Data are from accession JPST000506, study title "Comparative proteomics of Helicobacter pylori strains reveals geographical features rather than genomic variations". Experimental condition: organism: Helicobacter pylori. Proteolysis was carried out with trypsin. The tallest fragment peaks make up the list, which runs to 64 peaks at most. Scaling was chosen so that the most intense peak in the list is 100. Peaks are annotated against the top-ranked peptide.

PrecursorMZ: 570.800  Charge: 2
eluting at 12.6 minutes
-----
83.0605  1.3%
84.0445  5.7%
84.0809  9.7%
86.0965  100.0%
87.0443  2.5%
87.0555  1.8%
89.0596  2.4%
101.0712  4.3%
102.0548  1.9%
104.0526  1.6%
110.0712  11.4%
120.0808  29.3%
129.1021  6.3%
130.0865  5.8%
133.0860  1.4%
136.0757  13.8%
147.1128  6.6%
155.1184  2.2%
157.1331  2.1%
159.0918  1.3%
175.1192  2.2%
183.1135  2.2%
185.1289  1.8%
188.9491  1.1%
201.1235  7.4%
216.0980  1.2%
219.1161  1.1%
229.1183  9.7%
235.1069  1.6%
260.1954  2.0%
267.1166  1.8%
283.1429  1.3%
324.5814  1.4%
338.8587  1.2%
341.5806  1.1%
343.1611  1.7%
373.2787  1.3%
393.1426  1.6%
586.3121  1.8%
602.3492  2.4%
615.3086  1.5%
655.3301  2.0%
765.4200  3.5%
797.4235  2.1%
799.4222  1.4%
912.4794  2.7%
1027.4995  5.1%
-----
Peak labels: 147.1128 = y1 | 260.1954 = y2 | 373.2787 = y3 | 602.3492 = y5 | 765.4200 = y6 | 912.4794 = y7 | 1027.4995 = y8 | 229.1183 = b2 | 129.1021 = y1-H2O | 130.0865 = y1-NH3 | 201.1235 = a2 | 343.1611 = int(NDL) | 84.0809 = immonium K-NH3 | 86.0965 = immonium L/I | 87.0555 = immonium N | 120.0808 = immonium F | 136.0757 = immonium Y
First choice: IDFYNDLLK (secure)
Molecular formula: C54H81N11O16
Theoretical neutral mass: 1139.5863 Da
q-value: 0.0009
Order not fixed by the main ion series: N5-D6